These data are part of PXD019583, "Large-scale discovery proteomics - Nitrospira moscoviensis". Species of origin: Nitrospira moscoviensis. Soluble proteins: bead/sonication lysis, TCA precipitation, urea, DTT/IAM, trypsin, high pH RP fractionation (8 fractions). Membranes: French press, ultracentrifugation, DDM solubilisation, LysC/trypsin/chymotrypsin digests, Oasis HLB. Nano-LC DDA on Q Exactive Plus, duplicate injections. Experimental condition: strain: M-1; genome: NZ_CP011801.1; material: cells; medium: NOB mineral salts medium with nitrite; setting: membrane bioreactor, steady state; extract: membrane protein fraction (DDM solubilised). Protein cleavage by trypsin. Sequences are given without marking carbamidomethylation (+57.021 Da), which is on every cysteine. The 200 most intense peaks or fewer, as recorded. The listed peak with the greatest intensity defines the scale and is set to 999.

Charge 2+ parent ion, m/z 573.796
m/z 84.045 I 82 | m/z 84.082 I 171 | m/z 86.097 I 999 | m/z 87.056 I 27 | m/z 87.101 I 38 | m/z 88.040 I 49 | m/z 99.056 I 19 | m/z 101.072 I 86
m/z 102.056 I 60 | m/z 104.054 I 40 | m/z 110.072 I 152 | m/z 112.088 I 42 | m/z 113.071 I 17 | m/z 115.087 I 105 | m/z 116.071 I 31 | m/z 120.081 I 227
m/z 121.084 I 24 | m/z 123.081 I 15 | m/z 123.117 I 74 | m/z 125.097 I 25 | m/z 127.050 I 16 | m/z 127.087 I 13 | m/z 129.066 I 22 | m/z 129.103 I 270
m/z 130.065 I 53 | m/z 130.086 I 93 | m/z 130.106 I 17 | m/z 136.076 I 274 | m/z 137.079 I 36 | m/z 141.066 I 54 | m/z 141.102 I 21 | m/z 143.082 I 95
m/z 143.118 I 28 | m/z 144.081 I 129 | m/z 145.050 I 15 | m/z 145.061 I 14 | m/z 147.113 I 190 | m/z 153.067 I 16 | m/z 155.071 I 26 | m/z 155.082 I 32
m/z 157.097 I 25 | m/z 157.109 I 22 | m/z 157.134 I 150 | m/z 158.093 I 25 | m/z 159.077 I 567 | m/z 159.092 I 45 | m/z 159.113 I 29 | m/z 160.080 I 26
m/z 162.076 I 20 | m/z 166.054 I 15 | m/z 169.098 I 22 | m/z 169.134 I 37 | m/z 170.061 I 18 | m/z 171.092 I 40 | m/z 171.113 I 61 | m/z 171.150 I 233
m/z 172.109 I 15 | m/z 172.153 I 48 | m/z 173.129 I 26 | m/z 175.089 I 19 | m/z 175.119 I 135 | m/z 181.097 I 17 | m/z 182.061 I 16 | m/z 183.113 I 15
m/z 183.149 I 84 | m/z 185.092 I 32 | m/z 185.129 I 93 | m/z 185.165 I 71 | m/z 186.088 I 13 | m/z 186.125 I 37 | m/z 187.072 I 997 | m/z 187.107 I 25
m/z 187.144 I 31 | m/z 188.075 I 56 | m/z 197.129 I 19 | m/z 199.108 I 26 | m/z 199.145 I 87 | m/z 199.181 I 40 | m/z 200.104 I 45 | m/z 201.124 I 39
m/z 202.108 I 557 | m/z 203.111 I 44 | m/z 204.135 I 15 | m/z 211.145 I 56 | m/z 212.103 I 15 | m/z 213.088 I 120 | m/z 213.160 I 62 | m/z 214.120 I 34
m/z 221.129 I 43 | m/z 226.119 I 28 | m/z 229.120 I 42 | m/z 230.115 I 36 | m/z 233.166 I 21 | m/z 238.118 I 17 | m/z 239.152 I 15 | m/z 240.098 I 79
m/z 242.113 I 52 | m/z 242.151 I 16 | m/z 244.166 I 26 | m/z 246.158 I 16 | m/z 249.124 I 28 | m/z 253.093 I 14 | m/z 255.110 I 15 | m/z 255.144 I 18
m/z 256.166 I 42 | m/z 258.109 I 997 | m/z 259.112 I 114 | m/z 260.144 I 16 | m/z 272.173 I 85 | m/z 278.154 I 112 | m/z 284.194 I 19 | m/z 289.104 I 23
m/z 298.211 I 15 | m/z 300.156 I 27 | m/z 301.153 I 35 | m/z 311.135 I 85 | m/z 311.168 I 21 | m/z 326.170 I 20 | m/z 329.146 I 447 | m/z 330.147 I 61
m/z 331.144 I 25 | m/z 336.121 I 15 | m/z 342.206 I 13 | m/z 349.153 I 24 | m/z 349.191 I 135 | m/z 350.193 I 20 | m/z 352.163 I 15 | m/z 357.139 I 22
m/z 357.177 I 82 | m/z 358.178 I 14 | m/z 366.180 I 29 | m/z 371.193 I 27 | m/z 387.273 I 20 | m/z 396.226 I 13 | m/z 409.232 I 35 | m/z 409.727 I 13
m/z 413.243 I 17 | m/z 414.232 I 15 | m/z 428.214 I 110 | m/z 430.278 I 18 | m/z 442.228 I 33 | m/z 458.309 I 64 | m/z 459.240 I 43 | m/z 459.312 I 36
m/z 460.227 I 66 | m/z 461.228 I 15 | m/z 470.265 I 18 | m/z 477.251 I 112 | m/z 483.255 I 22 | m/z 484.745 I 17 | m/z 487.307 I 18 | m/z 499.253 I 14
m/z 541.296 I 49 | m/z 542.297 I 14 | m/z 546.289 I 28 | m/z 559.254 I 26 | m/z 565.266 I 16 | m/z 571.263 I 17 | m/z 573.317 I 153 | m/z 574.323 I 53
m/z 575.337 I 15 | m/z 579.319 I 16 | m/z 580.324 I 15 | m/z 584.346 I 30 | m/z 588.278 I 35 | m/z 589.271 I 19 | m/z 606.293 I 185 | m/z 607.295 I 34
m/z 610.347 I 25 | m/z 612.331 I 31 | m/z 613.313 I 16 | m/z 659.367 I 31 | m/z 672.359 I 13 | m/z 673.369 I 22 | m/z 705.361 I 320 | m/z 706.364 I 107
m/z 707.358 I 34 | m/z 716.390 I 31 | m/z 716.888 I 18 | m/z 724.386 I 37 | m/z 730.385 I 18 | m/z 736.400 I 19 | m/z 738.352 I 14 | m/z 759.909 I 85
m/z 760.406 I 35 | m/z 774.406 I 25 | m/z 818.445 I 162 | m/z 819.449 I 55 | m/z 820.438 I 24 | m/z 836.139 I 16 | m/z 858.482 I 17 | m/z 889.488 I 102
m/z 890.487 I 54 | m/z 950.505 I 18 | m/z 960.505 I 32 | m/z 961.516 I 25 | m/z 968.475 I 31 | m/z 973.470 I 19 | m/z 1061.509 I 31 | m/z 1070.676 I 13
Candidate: DAAAIVEQAMK (near certain, 99%)
Chemical formula: C48H83N13O17S; Intensity explained: 61%; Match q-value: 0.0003; Taxon: Nitrospira moscoviensis; Neutral mass: 1145.577 Da
Fragment annotation:
mz,ion
84.05,imm(E-H2O)
84.08,imm(K-NH3)
86.10,imm(L/I)
87.10,imm(L/I) M+1
88.04,a1
101.07,imm(Q)
102.06,imm(E)
104.05,imm(M)
115.09,int. AA-CO
129.10,y1-H2O
130.09,y1-NH3
130.11,y1-H2O M+1
143.08,int. AA
147.11,y1
157.13,int. AI-CO
159.08,a2
160.08,a2 M+1
172.11,int. QA-CO
185.13,int. AI
185.17,int. IV-CO
187.07,b2
188.08,b2 M+1
200.10,int. QA
201.12,int. VE-CO
213.16,int. IV
214.12,int. AAA
229.12,int. VE
230.12,a3
240.10,b3-H2O
256.17,int. AAI
258.11,b3
259.11,b3 M+1
260.14,y2-H2O
278.15,y2
301.15,a4
311.14,b4-H2O
329.15,b4
330.15,b4 M+1
331.14,int. QAM
342.21,int. IVE
349.19,y3
350.19,y3 M+1
357.18,int. VEQ
358.18,int. VEQ M+1
409.73,y7++
413.24,int. AIVE
414.23,a5
428.21,int. VEQA
442.23,b5
459.24,y4-H2O
460.23,y4-NH3
461.23,y4-NH3 M+1
470.27,int. IVEQ
477.25,y4
541.30,b6
542.30,b6 M+1
588.28,y5-H2O
589.27,y5-NH3
606.29,y5
607.30,y5 M+1
705.36,y6
706.36,y6 M+1
818.45,y7
819.45,y7 M+1
889.49,y8
890.49,y8 M+1